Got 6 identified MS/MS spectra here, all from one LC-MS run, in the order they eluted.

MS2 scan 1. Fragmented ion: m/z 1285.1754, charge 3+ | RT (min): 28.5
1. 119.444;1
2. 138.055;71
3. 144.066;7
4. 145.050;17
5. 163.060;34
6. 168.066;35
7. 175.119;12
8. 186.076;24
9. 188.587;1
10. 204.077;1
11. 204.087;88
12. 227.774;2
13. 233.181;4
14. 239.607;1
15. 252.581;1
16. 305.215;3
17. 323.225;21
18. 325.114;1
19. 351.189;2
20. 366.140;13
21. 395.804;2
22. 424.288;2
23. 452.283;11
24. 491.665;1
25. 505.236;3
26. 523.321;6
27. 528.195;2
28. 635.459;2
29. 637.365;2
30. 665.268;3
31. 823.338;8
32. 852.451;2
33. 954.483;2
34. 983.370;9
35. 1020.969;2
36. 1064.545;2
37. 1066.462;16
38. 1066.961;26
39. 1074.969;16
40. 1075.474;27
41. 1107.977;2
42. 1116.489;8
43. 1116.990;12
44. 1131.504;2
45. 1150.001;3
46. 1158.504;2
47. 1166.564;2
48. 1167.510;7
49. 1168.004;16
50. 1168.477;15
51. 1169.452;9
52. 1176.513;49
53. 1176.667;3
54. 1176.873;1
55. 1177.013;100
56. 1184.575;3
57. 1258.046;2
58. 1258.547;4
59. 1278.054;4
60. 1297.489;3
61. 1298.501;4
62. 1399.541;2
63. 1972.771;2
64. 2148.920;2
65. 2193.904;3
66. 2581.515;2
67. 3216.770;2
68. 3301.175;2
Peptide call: (+304.21)-FAN(+1702.58)NTEGQC(+57.02)GTC(+57.02)TNDR with an M+2 precursor (confidence 0.90)
Share of listed intensity explained: 68%; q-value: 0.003
Interpreted peaks: 138.055 [HexNAc fragment oxonium], 144.066 [HexNAc fragment oxonium], 168.066 [HexNAc-2H2O oxonium], 175.119 [y1], 186.076 [HexNAc-H2O oxonium], 204.087 [HexNAc oxonium], 305.215 [whole tag], 366.140 [HexHexNAc oxonium], 424.288 [a1], 452.283 [b1], 505.236 [y4], 523.321 [b2], 528.195 [Hex2HexNAc oxonium], 637.365 [b3], 665.268 [y5], 823.338 [y7], 852.451 [b5], 983.370 [y8], 1074.969 [Y0++], 1075.474 [Y0++ isotope], 1176.513 [Y1++], 1177.013 [Y1++ isotope], 1278.054 [Y2++], 1297.489 [y11], 1298.501 [y11 isotope], 2148.920 [Y0]

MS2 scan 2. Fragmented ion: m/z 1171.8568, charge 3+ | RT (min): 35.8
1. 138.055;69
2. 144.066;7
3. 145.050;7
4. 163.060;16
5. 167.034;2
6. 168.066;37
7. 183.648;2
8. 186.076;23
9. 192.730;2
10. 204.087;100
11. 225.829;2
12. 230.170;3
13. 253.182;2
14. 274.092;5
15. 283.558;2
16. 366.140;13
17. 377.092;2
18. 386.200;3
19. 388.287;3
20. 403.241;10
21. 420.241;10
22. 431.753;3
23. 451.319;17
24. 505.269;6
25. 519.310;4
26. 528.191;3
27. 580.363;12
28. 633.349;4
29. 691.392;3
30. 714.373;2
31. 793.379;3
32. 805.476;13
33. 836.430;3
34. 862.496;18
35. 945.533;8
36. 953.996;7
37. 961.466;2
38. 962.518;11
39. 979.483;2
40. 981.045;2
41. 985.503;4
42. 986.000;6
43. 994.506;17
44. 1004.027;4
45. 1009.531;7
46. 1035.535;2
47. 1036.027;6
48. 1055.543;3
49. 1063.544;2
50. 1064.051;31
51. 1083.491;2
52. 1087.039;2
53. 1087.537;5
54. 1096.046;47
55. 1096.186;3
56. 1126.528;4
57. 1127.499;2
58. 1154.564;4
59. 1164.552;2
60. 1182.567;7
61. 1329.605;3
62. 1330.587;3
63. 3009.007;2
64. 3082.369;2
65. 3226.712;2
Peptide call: (+304.21)-DVNC(+57.02)SVM(+15.99)GPQEK(+304.21), glycosylated (about 1525 Da of glycan, composition uncertain), taking the precursor as the M+1 isotope peak (confidence 0.90)
Interpreted peaks: 138.055 [HexNAc fragment oxonium], 144.066 [HexNAc fragment oxonium], 168.066 [HexNAc-2H2O oxonium], 186.076 [HexNAc-H2O oxonium], 204.087 [HexNAc oxonium], 366.140 [HexHexNAc oxonium], 403.241 [y4++], 420.241 [b1], 431.753 [y5++], 451.319 [y1], 505.269 [y6++], 519.310 [b2], 528.191 [Hex2HexNAc oxonium], 580.363 [y2], 633.349 [b3], 691.392 [y3-NH3], 793.379 [b4], 805.476 [y4], 862.496 [y5], 945.533 [y6-CH4SO], 961.466 [b6-H2O], 979.483 [b6], 994.506 [Y0++], 1009.531 [y6], 1096.046 [Y1++], 1126.528 [b7]

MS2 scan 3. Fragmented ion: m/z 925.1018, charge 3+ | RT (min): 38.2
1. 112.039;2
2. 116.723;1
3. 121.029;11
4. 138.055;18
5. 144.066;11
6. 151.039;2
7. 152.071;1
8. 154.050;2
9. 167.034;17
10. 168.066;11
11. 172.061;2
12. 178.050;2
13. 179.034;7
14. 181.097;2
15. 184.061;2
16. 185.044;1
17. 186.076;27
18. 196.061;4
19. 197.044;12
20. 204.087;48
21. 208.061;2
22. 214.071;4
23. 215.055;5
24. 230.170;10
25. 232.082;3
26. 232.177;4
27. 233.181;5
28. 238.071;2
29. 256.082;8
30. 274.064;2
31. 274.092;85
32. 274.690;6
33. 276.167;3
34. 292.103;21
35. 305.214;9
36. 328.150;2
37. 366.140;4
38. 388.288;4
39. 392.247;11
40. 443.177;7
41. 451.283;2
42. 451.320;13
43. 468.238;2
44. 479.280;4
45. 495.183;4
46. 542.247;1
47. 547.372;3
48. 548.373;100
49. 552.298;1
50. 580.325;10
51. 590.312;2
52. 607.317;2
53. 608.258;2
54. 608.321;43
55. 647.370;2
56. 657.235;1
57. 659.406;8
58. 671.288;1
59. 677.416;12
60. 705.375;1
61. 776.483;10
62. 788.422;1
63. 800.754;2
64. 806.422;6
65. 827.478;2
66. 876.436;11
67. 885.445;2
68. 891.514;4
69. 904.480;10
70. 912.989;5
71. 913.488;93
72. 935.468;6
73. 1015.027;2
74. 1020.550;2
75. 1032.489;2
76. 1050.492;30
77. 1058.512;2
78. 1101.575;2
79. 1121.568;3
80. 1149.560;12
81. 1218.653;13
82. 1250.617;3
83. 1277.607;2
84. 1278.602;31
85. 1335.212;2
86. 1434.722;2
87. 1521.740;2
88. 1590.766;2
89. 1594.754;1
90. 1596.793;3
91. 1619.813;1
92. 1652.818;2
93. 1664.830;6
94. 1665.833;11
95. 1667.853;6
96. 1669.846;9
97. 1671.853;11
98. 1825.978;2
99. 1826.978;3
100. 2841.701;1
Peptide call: (+304.21)-SSEPTEDVEPK(+304.21) and O-linked sugar of composition HexNAc1Hex1NeuAc2 (+947.323 Da), position not fixed by the fragments (confidence 0.90)
Interpreted peaks: 138.055 [HexNAc fragment oxonium], 144.066 [HexNAc fragment oxonium], 168.066 [HexNAc-2H2O oxonium], 186.076 [HexNAc-H2O oxonium], 204.087 [HexNAc oxonium], 274.092 [NeuAc-H2O oxonium], 274.690 [y2++], 292.103 [NeuAc oxonium], 305.214 [whole tag], 328.150 [int EPT], 366.140 [HexHexNAc oxonium], 392.247 [b1], 443.177 [int PTED], 451.283 [a2], 451.320 [y1], 479.280 [b2], 542.247 [int PTEDV], 548.373 [y2], 552.298 [y7-H2O++], 580.325 [a3], 590.312 [b3-H2O], 608.321 [b3], 657.235 [HexHexNAcNeuAc oxonium], 659.406 [y3-H2O], 671.288 [int PTEDVE], 677.416 [y3], 705.375 [b4], 776.483 [y4], 806.422 [b5], 891.514 [y5], 913.488 [Y0++], 935.468 [b6], 1015.027 [Y1++], 1020.550 [y6], 1032.489 [b7-H2O], 1050.492 [b7], 1121.568 [a8], 1149.560 [b8], 1218.653 [y8], 1278.602 [b9], 1434.722 [y10], 1825.978 [Y0], 1826.978 [Y0 isotope]

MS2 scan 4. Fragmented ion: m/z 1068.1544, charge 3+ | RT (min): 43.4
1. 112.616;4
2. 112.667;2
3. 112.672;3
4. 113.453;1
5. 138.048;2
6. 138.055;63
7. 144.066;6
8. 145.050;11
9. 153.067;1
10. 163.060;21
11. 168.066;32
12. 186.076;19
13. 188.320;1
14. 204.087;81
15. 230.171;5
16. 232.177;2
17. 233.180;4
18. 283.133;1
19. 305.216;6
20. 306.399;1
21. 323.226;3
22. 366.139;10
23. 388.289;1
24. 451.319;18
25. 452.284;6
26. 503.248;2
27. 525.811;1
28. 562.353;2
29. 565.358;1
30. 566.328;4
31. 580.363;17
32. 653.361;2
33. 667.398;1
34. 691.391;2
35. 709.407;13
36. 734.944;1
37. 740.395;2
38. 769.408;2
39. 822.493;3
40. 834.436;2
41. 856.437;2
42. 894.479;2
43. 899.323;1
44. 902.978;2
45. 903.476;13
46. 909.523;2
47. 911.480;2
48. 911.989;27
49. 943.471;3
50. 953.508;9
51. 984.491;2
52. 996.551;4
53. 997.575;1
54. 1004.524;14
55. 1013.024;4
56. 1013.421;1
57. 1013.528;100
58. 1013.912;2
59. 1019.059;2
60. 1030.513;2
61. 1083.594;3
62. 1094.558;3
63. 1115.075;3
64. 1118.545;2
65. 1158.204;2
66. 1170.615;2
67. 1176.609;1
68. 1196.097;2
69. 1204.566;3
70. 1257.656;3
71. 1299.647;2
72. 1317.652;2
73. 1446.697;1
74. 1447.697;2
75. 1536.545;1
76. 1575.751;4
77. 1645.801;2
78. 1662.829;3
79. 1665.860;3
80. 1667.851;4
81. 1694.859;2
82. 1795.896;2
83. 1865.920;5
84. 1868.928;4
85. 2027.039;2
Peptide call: (+304.21)-FN(+1378.48)SSSSSLEEK(+304.21) with an M+1 precursor (confidence 0.90)
Share of listed intensity explained: 69%; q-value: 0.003
Interpreted peaks: 138.055 [HexNAc fragment oxonium], 144.066 [HexNAc fragment oxonium], 168.066 [HexNAc-2H2O oxonium], 186.076 [HexNAc-H2O oxonium], 204.087 [HexNAc oxonium], 305.216 [whole tag], 366.139 [HexHexNAc oxonium], 451.319 [y1], 452.284 [b1], 562.353 [y2-H2O], 566.328 [b2], 580.363 [y2], 653.361 [b3], 691.391 [y3-H2O], 709.407 [y3], 740.395 [b4], 822.493 [y4], 909.523 [y5], 911.989 [Y0++], 996.551 [y6], 1013.528 [Y1++], 1083.594 [y7], 1115.075 [Y2++], 1170.615 [y8], 1196.097 [Y3++], 1257.656 [y9]

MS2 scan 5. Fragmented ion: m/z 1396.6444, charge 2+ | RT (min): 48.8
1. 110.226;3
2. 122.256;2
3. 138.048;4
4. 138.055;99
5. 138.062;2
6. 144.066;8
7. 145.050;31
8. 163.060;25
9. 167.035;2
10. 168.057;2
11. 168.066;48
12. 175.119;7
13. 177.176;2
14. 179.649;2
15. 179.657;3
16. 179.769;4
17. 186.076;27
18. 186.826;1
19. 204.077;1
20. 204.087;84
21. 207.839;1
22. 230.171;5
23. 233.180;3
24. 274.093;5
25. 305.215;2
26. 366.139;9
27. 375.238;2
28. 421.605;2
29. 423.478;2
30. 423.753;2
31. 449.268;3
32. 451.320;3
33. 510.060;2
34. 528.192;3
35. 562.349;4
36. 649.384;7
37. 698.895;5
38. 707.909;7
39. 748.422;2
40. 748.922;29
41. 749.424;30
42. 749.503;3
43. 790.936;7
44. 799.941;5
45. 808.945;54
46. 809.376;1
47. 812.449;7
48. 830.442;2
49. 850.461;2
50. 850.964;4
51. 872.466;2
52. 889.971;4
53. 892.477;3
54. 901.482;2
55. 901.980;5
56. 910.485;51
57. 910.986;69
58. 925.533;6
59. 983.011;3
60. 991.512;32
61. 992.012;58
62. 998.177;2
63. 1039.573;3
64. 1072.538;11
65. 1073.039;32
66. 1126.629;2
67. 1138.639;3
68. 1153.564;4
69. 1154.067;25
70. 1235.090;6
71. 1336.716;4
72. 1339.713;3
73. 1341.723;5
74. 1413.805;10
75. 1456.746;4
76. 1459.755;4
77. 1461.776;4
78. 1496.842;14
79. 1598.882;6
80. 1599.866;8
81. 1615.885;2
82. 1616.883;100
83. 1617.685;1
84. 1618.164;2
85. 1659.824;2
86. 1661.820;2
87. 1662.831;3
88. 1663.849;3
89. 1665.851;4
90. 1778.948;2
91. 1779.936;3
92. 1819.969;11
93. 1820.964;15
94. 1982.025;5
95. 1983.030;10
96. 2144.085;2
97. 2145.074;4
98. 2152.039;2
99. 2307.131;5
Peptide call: (+304.21)-GSLSYLN(+1378.48)VTR (confidence 0.90)
Share of listed intensity explained: 67%; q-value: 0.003
Interpreted peaks: 138.055 [HexNAc fragment oxonium], 144.066 [HexNAc fragment oxonium], 168.066 [HexNAc-2H2O oxonium], 175.119 [y1], 186.076 [HexNAc-H2O oxonium], 204.087 [HexNAc oxonium], 305.215 [whole tag], 366.139 [HexHexNAc oxonium], 375.238 [y3], 449.268 [b2], 528.192 [Hex2HexNAc oxonium], 562.349 [b3], 649.384 [b4], 808.945 [Y1++], 812.449 [b5], 910.485 [Y2++], 910.986 [Y2++ isotope], 925.533 [b6], 991.512 [Y3++], 992.012 [Y3++ isotope], 1039.573 [b7], 1072.538 [Y4++], 1138.639 [b8], 1153.564 [Y5++], 1413.805 [Y0], 1616.883 [Y1], 1819.969 [Y2], 1820.964 [Y2 isotope], 1982.025 [Y3], 1983.030 [Y3 isotope], 2144.085 [Y4], 2145.074 [Y4 isotope]

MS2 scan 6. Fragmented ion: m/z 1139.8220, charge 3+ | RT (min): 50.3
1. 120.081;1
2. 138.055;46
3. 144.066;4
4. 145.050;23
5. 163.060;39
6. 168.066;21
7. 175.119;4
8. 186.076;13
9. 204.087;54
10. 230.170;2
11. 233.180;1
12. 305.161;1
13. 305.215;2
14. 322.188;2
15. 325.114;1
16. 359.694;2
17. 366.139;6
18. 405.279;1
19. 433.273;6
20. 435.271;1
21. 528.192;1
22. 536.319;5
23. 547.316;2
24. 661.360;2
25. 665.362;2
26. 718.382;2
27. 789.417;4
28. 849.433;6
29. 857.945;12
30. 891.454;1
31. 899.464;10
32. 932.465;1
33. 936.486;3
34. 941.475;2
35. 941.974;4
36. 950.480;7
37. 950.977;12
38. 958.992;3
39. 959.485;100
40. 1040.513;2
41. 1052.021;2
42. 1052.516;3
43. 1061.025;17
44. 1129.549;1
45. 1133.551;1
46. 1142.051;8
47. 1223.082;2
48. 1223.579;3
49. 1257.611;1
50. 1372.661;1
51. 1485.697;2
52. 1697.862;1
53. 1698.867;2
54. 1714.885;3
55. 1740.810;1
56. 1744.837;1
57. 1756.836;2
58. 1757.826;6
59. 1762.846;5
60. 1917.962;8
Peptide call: (+304.21)-QNNGAFN(+1702.58)ETLFR (confidence 0.90)
Share of listed intensity explained: 69%; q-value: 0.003
Interpreted peaks: 120.081 [imm. F], 138.055 [HexNAc fragment oxonium], 144.066 [HexNAc fragment oxonium], 168.066 [HexNAc-2H2O oxonium], 175.119 [y1], 186.076 [HexNAc-H2O oxonium], 204.087 [HexNAc oxonium], 305.161 [y2-NH3], 305.215 [whole tag], 322.188 [y2], 366.139 [HexHexNAc oxonium], 405.279 [a1], 433.273 [b1], 435.271 [y3], 528.192 [Hex2HexNAc oxonium], 536.319 [y4], 547.316 [b2], 661.360 [b3], 665.362 [y5], 718.382 [b4], 789.417 [b5], 857.945 [Y0++], 936.486 [b6], 959.485 [Y1++], 1061.025 [Y2++], 1142.051 [Y3++], 1223.082 [Y4++], 1223.579 [Y4++ isotope], 1714.885 [Y0], 1917.962 [Y1]

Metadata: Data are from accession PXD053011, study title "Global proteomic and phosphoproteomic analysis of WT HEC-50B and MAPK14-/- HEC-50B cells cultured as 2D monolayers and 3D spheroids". The sample comes from Homo sapiens. Conditions of this sample: strain: HEC-50B; material: cells; time: 12 days culture; extract: phosphopeptides (Fe-NTA enrichment); mixed conditions: wild type and MAPK14 knockout, 2D monolayer and 3D spheroid; fraction: 3. Peptides were produced with trypsin as the protease. Which instrument and fragmentation? Orbitrap Exploris 480 and HCD.